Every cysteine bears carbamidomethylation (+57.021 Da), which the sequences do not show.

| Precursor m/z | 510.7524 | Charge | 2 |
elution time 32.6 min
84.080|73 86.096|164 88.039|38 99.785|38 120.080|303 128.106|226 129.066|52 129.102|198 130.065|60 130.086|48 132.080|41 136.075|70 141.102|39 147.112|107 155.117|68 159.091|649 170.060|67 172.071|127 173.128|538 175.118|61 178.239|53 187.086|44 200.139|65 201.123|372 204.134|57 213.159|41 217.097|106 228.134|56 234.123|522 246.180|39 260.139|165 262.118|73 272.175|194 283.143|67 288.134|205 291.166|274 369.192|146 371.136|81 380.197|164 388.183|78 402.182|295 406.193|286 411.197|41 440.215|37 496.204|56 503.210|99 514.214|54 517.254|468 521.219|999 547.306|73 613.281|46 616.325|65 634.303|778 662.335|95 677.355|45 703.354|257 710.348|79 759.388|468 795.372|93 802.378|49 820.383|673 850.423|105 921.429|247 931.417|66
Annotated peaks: y1 +K = 147.11; y2 +G = 204.13; y3 +S = 291.17; y4 +D = 406.19; y5 +D = 521.22; y6 +I = 634.30; y7 +W = 820.38; y8 +T = 921.43; b2 +VT = 201.12; y1-H2O = 129.10; y1-NH3 = 130.09; y4-H2O = 388.18; y5-H2O = 503.21; y7-H2O = 802.38; y7-NH3++ = 402.18; b3-H2O = 369.19; a2 = 173.13; int TW-CO = 260.14; int TW = 288.13; Imm-K-NH3 = 84.08; Imm-L/I = 86.10; Imm-D = 88.04; Imm-W = 159.09
Hits: {"VTWIDDSGK": "99%"}
Mods: none | Molecular formula: C45H69N11O16 | Theoretical neutral mass: 1019.4924 Da | Precursor mass error: -2.1 ppm | Intensity explained: 58% | Bonds covered: 8 of 8 | Observed mass: 1019.490 Da | Order not fixed by the main ion series: none

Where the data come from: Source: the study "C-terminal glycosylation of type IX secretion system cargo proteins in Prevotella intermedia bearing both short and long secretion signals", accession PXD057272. The biological source of the sample is Prevotella intermedia ATCC 25611 = DSM 20706. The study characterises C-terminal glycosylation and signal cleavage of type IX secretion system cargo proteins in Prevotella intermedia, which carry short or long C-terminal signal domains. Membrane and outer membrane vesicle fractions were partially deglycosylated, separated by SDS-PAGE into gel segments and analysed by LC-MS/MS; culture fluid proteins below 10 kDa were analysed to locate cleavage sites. Sample conditions: strain: ATCC 25611; medium: brain-heart infusion and tryptic soy broth with hemin, vitamin K and cysteine; time: 24 h growth. The proteins underwent trypsin digestion. For these measurements the instrument was Orbitrap Fusion Lumos and fragmentation was done by HCD.